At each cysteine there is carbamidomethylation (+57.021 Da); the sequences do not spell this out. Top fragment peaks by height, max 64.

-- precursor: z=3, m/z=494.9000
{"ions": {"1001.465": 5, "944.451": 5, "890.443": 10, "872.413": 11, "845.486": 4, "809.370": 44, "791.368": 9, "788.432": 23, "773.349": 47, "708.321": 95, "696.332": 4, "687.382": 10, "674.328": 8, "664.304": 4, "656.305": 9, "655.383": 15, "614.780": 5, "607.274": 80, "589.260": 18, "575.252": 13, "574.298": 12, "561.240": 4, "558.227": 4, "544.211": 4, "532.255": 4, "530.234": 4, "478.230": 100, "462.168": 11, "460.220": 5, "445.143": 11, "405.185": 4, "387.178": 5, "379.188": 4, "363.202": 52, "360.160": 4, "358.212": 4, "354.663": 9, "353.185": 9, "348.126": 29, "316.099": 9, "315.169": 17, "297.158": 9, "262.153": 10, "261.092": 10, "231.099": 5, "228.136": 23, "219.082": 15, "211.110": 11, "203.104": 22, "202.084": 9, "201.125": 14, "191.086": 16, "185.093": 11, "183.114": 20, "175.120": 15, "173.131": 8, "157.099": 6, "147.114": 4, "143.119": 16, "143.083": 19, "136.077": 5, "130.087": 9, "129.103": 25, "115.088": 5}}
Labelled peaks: y1 = 175.120 | y2 = 262.153 | y3 = 363.202 | y4 = 478.230 | y5 = 607.274 | y6 = 708.321 | y6++ = 354.663 | y7 = 809.370 | y7++ = 405.185 | b2 = 228.136 | b3 = 315.169 | b5 = 575.252 | b6 = 674.328 | y4-H2O = 460.220 | y5-H2O = 589.260 | b2-NH3 = 211.110 | b3-H2O = 297.158 | b5-NH3 = 558.227 | VT-CO internal = 173.131 | VT-H2O internal = 183.114 | TT-H2O internal = 185.093 | SM-CO internal = 191.086 | VT internal = 201.125 | NS internal = 202.084 | TT internal = 203.104 | SM internal = 219.082 | TE internal = 231.099 | ME internal = 261.092 | SME internal = 348.126 | MEV internal = 360.160 | NSME internal = 462.168
Top candidate: LNSMEVTTEDTSR
Match confidence: 0.99
Calculated mass: 1481.6668 Da
Mass error: +7.7 ppm
Intensity explained: 68%
Protein: Uncharacterized protein C11orf24 (C11orf24, Q96F05)
Location: 74-86
Species: Homo sapiens
Neutral mass: 1481.678 Da
Residues the ladder does not order: L1-N2, M4-E5

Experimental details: Origin (species): Homo sapiens. The data were collected using HCD fragmentation.